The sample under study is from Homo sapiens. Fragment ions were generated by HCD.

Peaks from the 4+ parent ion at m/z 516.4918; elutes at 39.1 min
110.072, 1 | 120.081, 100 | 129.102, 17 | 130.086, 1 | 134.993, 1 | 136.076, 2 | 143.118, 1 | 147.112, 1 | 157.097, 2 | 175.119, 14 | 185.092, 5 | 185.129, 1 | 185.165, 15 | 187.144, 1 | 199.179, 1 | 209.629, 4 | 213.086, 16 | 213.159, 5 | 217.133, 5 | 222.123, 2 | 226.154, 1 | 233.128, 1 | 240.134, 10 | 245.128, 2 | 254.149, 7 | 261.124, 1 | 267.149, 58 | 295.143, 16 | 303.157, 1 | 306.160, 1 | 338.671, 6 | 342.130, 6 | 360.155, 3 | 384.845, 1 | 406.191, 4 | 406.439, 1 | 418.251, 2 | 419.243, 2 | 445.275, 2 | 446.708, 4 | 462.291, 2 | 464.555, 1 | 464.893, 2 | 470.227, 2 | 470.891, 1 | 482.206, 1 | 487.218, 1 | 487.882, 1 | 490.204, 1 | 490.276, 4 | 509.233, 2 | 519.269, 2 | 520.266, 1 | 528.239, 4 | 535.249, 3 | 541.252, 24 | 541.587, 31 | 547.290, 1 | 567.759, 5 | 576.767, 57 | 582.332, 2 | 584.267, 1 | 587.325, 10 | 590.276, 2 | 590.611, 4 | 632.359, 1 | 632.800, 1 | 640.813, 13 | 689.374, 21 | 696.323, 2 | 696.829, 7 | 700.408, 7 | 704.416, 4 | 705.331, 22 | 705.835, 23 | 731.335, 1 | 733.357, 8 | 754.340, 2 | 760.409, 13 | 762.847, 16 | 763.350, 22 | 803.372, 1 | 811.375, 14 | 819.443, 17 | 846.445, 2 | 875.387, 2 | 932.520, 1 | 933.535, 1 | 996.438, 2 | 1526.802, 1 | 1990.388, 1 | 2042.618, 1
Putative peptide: FFFPDEKPYSEEESRR
Probability correct: 99%
Mods: none | Chemical formula: C94H131N23O30 | Theoretical neutral mass: 2061.9432 Da | Explained intensity: 71% | Protein match: Ectodysplasin-A (EDA, Q92838) | Location: 138-153 | Precursor neutral mass: 2061.938 Da
Matched peaks: 120.081 immonium F | 136.076 immonium Y | 175.119 y1+ | 185.092 internal-PD-CO | 209.629 y3++ | 213.086 internal-PD | 217.133 internal-FP-CO | 226.154 internal-KP | 233.128 internal-PY-CO | 245.128 internal-FP | 261.124 internal-PY | 267.149 a2+ | 295.143 b2+ | 338.671 y5++ | 342.130 internal-PDE | 360.155 internal-FPD | 384.845 y9+++ | 406.191 y13++++ | 406.439 y13++++ iso1 | 418.251 y3+ | 446.708 y7++ | 528.239 y8++ | 541.252 y13+++ | 541.587 y13+++ iso1 | 547.290 y4+ | 567.759 y9-H2O++ | 576.767 y9++ | 590.276 y14+++ | 590.611 y14+++ iso1 | 640.813 y10++ | 696.323 y11-H2O++ | 705.331 y11++ | 705.835 y11++ iso1 | 754.340 y12-NH3++ | 762.847 y12++ | 763.350 y12++ iso1 | 811.375 y13++ | 875.387 y7-NH3+